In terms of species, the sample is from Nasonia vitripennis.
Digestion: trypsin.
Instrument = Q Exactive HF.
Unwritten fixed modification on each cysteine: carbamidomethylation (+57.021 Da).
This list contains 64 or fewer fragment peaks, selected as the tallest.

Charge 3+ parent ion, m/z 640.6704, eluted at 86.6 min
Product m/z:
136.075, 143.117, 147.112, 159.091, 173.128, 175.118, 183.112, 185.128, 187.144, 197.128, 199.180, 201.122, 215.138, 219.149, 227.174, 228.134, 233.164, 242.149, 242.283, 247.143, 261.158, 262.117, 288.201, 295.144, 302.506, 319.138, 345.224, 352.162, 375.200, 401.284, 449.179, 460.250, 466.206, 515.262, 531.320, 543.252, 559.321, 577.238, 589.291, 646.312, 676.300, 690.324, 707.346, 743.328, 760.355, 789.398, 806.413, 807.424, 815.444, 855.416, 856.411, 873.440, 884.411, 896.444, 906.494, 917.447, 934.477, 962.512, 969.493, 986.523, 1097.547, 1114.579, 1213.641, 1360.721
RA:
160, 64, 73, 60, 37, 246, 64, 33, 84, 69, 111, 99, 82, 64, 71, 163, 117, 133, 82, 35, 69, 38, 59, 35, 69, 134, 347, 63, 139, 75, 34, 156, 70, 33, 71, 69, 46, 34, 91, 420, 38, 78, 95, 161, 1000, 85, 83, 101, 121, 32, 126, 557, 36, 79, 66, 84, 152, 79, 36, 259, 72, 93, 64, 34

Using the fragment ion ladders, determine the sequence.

Precursor m/z 640.6704, charge 3+, neutral mass 1918.989 Da.

Take water plus a proton (19.018) as the start and read the y series from the C-terminus:
y1 175.118: +156.100 = R
y2 288.201: +113.083 = L/I
y3 345.224: +57.023 = G
y4 460.250: +115.026 = D
y5 589.291: +129.041 = E
y6 646.312: +57.021 = G
y7 760.355: +114.043 = N
y8 873.440: +113.085 = L/I
y9 986.523: +113.083 = L/I
y10 1114.579: +128.056 = Q
y11 1213.641: +99.062 = V
y12 1360.721: +147.080 = F
MH+ exceeds the last y ion by 559.28, corresponding to a gap, left open

Beginning at a proton (1.007), read the b ions from the N-terminus:
b 242.149: +241.142 = a gap that may be L/I + Q (this step gives no order)
b 707.346: +465.197 = a gap, left open
b 806.413: +99.067 = V
b 934.477: +128.064 = Q

Given the precursor mass, the b ion at 242.149 and the y ion at 1360.721 break bonds that are 318.13 apart: a gap, left open

The steps fix [241.142 Da][318.13 Da]FVQLLNGEDGLR, where a mass stands for residues that they leave open. L = Leu or Ile.

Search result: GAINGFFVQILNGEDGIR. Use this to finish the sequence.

241.142: GAI, 241.143 by calculation
318.13: NGF, 318.133 by calculation
The whole peptide comes to 1918.990 Da, against 1918.989 measured.

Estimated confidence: firm, 99%
Peak annotations: 175.118 = y1 | 185.128 = internal-AI | 199.180 = internal-IL-CO | 219.149 = internal-FV-CO | 227.174 = internal-IL | 228.134 = internal-IN | 242.149 = b3 | 247.143 = internal-FV | 288.201 = y2 | 295.144 = internal-FF | 319.138 = internal-NGF | 345.224 = y3 | 352.162 = internal-GFF | 375.200 = internal-FVQ | 460.250 = y4 | 466.206 = internal-NGFF | 543.252 = b6-NH3 | 589.291 = y5 | 646.312 = y6 | 690.324 = b7-NH3 | 707.346 = b7 | 743.328 = y7-NH3 | 760.355 = y7 | 789.398 = b8-NH3 | 806.413 = b8 | 856.411 = y8-NH3 | 873.440 = y8 | 917.447 = b9-NH3 | 934.477 = b9 | 969.493 = y9-NH3 | 986.523 = y9 | 1097.547 = y10-NH3 | 1114.579 = y10 | 1213.641 = y11 | 1360.721 = y12